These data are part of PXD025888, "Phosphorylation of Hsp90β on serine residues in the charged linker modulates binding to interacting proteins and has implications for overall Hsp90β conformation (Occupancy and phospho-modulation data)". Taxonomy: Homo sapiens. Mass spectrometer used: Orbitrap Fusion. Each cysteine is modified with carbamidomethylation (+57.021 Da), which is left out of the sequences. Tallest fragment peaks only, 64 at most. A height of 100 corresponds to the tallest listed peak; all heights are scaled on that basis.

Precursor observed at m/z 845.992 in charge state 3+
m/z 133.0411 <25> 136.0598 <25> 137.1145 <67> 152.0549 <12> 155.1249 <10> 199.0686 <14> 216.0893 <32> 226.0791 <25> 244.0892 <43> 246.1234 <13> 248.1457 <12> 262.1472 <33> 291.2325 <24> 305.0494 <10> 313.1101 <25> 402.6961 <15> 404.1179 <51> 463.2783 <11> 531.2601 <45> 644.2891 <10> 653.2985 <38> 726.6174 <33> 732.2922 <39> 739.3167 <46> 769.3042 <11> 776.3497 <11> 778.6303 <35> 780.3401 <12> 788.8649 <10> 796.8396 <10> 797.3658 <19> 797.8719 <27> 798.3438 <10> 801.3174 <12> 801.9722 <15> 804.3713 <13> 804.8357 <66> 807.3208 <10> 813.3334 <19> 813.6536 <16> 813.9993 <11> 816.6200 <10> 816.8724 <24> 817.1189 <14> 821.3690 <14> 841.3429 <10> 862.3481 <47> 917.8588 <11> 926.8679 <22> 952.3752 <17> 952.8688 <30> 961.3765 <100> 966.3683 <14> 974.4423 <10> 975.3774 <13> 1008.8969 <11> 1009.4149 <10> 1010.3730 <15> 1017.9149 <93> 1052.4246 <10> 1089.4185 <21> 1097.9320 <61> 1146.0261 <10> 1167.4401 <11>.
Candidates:
  NECIS[Phospho]EDMGDEDKEERQESR [99%]
Modifications: phosphorylation on S5 | Elemental formula: C93H151N30O47PS2 | Monoisotopic mass: 2534.9527 Da | Measured neutral mass: 2534.954 Da | Order not shown by the fragments: N1-E2, G9-D10, E11-D12, K13-E14, E15-E18, S19-R20
Ions assigned:
m/z 262.1472: y(2)
m/z 402.6961: y(6)(2+)
m/z 531.2601: y(8)(2+)
m/z 653.2985: y(10)(2+)
m/z 739.3167: y(12)(2+)
m/z 804.8357: y(13)(2+)
m/z 862.3481: y(14)(2+)
m/z 926.8679: y(15)(2+)
m/z 1010.3730: y(16)(2+)
m/z 244.0892: b(2)
m/z 404.1179: b(3)
m/z 644.2891: y(10)-H2O(2+)
m/z 917.8588: y(15)-H2O(2+)
m/z 961.3765: y(16)-H3PO4(2+)
m/z 1017.9149: y(17)-H3PO4(2+)
m/z 1097.9320: y(18)-H3PO4(2+)
m/z 226.0791: b(2)-H2O
m/z 133.0411: Imm-C(cam)